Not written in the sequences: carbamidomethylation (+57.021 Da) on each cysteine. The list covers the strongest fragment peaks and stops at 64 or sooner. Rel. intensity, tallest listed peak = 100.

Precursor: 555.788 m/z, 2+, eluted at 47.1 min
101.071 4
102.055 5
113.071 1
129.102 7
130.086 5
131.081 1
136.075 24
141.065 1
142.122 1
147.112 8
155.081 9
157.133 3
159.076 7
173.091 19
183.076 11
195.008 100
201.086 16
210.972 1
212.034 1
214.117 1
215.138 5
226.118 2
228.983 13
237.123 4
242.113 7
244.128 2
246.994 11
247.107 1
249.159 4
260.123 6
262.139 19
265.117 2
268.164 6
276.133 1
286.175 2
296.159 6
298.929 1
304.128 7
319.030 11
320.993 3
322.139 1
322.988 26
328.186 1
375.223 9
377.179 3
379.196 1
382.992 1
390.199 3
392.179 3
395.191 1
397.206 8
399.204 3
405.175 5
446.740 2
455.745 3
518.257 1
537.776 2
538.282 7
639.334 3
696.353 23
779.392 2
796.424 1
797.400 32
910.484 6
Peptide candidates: {"EAITGTYIDK": "99%"}
PTMs: none
Elemental formula: C49H79N11O18
Intensity explained: 55%
Bonds covered: 8 of 9
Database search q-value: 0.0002
Protein: Small ribosomal subunit protein uS17 (bma-rps-11, A0A0J9XUF9)
Protein positions: 49-58
Organism: Brugia malayi
Order not shown by the fragments: E1-A2
Fragment matches: 147.112 is y1 +K, 262.139 is y2 +D, 375.223 is y3 +I, 538.282 is y4 +Y, 639.334 is y5 +T, 696.353 is y6 +G, 797.400 is y7 +T, 399.204 is y7²⁺, 910.484 is y8 +I, 455.745 is y8²⁺, 201.086 is b2 +EA, 129.102 is y1-H2O, 130.086 is y1-NH3, 244.128 is y2-H2O, 779.392 is y7-H2O, 390.199 is y7-H2O²⁺, 446.740 is y8-H2O²⁺, 183.076 is b2-H2O, 296.159 is b3-H2O, 397.206 is b4-H2O, 102.055 is a1, 173.091 is a2, 286.175 is a3, 131.081 is internal TG-CO, 141.065 is internal TG-H2O, 159.076 is internal TG, 215.138 is internal IT, 237.123 is internal TY-CO, 242.113 is internal TGT-H2O, 247.107 is internal TY-H2O, 260.123 is internal TGT, 265.117 is internal TY, 304.128 is internal GTY-H2O, 322.139 is internal GTY, 392.179 is internal YID, 136.075 is imm Y

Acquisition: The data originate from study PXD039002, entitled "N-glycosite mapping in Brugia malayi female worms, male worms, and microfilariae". organism=Brugia malayi. Protein digestion was performed with trypsin. The instrument was Q Exactive, and the fragmentation method was HCD.